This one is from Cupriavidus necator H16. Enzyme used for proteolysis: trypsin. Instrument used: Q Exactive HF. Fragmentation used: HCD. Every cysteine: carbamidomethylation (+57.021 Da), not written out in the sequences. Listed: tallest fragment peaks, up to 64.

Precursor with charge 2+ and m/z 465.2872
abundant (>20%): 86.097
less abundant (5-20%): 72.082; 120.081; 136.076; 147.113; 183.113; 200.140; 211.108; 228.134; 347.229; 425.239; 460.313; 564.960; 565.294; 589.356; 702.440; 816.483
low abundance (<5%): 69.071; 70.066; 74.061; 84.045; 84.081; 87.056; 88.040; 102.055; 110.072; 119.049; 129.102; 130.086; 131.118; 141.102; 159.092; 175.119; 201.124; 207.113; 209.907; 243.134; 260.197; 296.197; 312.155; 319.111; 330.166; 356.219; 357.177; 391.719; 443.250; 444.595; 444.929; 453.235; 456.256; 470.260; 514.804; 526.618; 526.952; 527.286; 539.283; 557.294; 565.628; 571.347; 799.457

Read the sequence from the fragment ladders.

At charge 2+, a precursor m/z of 465.2872 gives a neutral mass of 928.560 Da.

Starting from water plus a proton (19.018), the y series reads from the C-terminus:
y1 147.113: +128.095 = K
y2 260.197: +113.084 = L/I
y3 347.229: +87.032 = S
y4 460.313: +113.084 = L/I
y5 589.356: +129.043 = E
y6 702.440: +113.084 = L/I
y7 816.483: +114.043 = N
Gap between the last y ion and the whole peptide (MH+): 113.08 = L/I

b ions: N-terminus first, starting mass one proton (1.007):
b2 228.134: +227.127 = a gap that could be A + R, or L/I + N, or Q + V
b4 470.260: +242.126 = a gap that could be E + L/I, or K + N

The peptide in the match is INIELSIK, at 928.559 Da by calculation. The ladders do not distinguish L from I.

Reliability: near certain
Assigned peaks: 84.045 = Imm-E-H2O | 84.081 = Imm-K-NH3 | 86.097 = Imm-L/I | 87.056 = Imm-N | 102.055 = Imm-E | 129.102 = y1-H2O | 130.086 = y1-NH3 | 147.113 = y1 | 183.113 = internal-LS-H2O | 200.140 = a2 | 201.124 = internal-LS | 211.108 = b2-NH3 | 228.134 = b2 | 243.134 = internal-IE | 260.197 = y2 | 312.155 = internal-ELS-H2O | 330.166 = internal-ELS | 347.229 = y3 | 356.219 = internal-IEL | 357.177 = internal-NIE | 443.250 = internal-IELS | 453.235 = b4-NH3 | 460.313 = y4 | 470.260 = b4 | 571.347 = y5-H2O | 589.356 = y5 | 702.440 = y6 | 799.457 = y7-NH3 | 816.483 = y7